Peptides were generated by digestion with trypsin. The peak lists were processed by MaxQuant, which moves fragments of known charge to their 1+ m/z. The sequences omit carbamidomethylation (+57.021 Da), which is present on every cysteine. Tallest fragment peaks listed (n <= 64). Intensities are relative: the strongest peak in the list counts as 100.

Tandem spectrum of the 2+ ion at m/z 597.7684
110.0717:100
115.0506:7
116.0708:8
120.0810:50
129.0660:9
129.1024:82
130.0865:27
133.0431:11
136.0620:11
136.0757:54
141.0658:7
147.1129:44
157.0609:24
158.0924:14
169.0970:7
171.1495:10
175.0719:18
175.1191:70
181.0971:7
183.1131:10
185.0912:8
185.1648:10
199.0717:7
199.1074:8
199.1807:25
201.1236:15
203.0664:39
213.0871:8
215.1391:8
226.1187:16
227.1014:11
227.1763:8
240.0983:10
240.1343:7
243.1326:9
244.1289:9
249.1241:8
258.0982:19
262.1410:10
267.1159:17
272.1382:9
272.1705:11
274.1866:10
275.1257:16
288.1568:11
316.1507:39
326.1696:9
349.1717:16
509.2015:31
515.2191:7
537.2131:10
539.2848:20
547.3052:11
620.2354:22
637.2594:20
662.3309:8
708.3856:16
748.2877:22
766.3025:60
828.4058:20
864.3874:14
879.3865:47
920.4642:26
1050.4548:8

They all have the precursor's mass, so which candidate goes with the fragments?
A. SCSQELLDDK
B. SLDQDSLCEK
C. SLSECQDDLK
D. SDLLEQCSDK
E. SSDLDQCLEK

Option D.

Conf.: 0.99
Annotation: y1 at 147.11, y2 at 262.14, y3 at 349.17, y4 at 509.20, y5 at 637.26, y6 at 766.30, y7 at 879.39, b2 at 203.07, b3 at 316.15, y1-H2O at 129.10, y1-NH3 at 130.09, y2-H2O at 244.13, y5-NH3 at 620.24, y6-H2O at 748.29, a2 at 175.07, a3 at 288.16, immonium C(cam) at 133.04